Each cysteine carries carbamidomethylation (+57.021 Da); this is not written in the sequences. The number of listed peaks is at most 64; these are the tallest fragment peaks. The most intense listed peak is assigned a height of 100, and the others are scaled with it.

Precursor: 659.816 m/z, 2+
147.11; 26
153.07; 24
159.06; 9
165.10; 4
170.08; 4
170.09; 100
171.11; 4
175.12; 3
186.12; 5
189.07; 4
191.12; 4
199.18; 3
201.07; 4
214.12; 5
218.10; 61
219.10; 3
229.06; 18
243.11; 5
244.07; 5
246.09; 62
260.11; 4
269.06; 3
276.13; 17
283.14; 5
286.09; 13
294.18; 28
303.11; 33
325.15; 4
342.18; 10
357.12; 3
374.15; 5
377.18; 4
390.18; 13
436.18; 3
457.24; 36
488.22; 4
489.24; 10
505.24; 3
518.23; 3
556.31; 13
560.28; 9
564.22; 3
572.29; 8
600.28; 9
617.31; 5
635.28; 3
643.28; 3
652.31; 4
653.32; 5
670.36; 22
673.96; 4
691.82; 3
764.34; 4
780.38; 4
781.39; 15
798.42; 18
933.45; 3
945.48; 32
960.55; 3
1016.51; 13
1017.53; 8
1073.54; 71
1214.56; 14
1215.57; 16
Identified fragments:
m/z 147.11: y1
m/z 186.12: internal-NV-CO
m/z 189.07: internal-MG
m/z 214.12: internal-NV
m/z 218.10: a2
m/z 229.06: b2-NH3
m/z 243.11: internal-QN
m/z 246.09: b2
m/z 260.11: internal-MGA
m/z 276.13: internal-FQ
m/z 286.09: b3-NH3
m/z 294.18: y2
m/z 303.11: b3
m/z 342.18: internal-QNV
m/z 357.12: b4-NH3
m/z 374.15: b4
m/z 377.18: internal-NVY
m/z 390.18: internal-FQN
m/z 457.24: y3
m/z 489.24: internal-FQNV
m/z 505.24: internal-QNVY
m/z 556.31: y4
m/z 670.36: y5
m/z 781.39: y6-NH3
m/z 798.42: y6
m/z 945.48: y7
m/z 1016.51: y8
m/z 1073.54: y9
Leading candidate: NMGAFQNVYFK - 0.99
PTMs: none | Share of listed intensity explained: 65% | Cleavages seen: 9 of 10 | Observed mass: 1317.617 Da | Residues the ladder does not order: N1-M2

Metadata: Experimental condition: organism: Bdellovibrio bacteriovorus; material: cells; extract: whole cell extract; method: Q Exactive, HCD, 120 min gradient. Proteolysis: trypsin. Fragmentation mode: HCD.